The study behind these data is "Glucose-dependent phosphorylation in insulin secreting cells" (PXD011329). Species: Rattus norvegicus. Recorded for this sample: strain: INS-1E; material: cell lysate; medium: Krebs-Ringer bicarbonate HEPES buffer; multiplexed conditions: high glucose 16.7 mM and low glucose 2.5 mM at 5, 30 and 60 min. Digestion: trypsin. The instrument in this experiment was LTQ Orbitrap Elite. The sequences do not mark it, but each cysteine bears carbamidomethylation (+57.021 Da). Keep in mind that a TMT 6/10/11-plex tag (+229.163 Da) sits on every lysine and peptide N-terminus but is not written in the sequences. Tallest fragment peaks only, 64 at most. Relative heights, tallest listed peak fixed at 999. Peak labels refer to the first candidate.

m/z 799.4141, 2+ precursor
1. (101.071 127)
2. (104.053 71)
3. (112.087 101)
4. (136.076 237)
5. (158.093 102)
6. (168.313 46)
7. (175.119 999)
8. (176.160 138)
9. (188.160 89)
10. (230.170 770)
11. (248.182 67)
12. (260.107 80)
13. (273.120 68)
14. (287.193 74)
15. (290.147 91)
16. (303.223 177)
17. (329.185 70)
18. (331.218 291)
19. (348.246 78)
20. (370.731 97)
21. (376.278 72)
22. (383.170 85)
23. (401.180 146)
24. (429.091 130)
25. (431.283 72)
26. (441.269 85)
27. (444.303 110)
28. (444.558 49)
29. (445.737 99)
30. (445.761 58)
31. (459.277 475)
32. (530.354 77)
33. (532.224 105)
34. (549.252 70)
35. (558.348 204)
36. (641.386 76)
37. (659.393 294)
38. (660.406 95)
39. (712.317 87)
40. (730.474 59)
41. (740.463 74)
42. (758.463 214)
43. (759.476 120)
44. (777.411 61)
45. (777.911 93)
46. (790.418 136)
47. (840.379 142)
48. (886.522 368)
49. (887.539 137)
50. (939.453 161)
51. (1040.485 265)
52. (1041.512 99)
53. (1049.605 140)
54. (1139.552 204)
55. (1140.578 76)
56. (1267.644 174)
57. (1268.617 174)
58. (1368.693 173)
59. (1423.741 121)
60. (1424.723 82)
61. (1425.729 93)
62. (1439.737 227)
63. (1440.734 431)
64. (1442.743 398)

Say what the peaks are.
imm(Q) at 101.071; imm(M) at 104.053; imm(R-NH3) at 112.087; imm(Y) at 136.076; y1-NH3 at 158.093; y1 at 175.119; intact tag at 230.170; internal MQ at 260.107; y2-NH3 at 273.120; y2 at 290.147; a1 at 303.223; internal QVT at 329.185; b1 at 331.218; y3-NH3 at 401.180; a2 at 431.283; b2-H2O at 441.269; b2 at 459.277; a3 at 530.354; y4-NH3 at 532.224; y4 at 549.252; b3 at 558.348; b4-H2O at 641.386; b4 at 659.393; y5 at 712.317; b5-H2O at 740.463; b5 at 758.463; precursor-H2O(2+) at 790.418; y6 at 840.379; b6 at 886.522; y8 at 1040.485; y9 at 1139.552

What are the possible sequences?
TQVTVQYMQDR
Match probability: 99%
Other possibilities: n/a

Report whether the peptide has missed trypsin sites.
No.